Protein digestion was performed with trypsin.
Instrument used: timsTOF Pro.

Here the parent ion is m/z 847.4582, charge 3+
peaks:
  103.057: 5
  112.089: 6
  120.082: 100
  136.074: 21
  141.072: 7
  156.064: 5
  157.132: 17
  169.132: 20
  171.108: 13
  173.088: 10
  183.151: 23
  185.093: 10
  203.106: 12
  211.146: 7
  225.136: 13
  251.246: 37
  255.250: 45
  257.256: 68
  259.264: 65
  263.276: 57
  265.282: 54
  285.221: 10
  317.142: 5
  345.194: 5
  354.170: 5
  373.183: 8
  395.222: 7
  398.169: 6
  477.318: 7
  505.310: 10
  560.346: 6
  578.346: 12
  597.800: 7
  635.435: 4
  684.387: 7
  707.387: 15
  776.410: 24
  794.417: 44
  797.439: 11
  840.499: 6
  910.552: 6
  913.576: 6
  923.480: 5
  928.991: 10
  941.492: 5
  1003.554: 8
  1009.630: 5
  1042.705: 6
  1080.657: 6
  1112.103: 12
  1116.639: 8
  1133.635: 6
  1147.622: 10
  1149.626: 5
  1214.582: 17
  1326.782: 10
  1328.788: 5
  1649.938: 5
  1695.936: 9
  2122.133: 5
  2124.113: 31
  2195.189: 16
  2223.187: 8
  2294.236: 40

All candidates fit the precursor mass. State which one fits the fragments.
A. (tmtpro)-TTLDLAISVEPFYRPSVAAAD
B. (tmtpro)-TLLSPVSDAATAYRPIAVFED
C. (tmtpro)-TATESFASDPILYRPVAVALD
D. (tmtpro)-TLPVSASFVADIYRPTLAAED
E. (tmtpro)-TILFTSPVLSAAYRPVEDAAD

Best fit: C

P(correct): 99%
Peaks accounted for:
immonium F	120.08
immonium Y	136.07
b3-H2O	560.35
b3	578.35
y7	684.39
b4	707.39
b5-H2O	776.41
b5	794.42
y8	840.50
b6-H2O	923.48
b14++	928.99
b6	941.49
y9	1003.55
b18++	1112.10
y10	1116.64
b19++	1147.62
b9	1214.58
y12	1326.78
b17	2124.11
a18	2195.19
b18	2223.19
b19	2294.24